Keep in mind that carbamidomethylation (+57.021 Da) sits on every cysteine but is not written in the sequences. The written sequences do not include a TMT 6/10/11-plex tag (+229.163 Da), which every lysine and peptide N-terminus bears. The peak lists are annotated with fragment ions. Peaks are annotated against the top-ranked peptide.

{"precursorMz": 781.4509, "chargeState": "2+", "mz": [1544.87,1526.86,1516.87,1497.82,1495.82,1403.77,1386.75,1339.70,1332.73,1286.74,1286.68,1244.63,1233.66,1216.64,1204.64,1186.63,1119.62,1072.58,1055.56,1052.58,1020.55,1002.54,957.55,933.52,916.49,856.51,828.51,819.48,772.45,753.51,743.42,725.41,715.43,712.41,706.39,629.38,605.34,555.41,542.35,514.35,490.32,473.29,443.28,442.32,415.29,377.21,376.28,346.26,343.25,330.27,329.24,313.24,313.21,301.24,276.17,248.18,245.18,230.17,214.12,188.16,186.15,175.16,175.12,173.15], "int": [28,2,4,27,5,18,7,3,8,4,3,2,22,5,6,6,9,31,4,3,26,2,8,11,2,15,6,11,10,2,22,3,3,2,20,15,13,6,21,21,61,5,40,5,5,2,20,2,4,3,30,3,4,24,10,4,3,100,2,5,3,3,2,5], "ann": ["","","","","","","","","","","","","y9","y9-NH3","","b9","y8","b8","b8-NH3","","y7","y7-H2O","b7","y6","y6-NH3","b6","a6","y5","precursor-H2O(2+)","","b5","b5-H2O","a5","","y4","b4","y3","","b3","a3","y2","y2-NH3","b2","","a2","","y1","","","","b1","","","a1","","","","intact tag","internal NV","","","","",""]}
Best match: VNVSNLTDNK - firm, 99%
Modified residues: only the fixed ones; Molecular formula: C61[13C]8H118N16[15N]2O22; Theoretical neutral mass: 1560.8877 Da; Intensity explained: 75%; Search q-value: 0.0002; Neutral mass: 1560.887 Da; Residues whose order the peaks leave open: none

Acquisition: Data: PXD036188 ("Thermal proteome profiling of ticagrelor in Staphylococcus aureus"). This sample is of Staphylococcus aureus origin. Experimental condition: tmt mix: ticagrelor doses and temperatures (2D thermal proteome profiling). Cleaved with trypsin. Instrument: Q Exactive.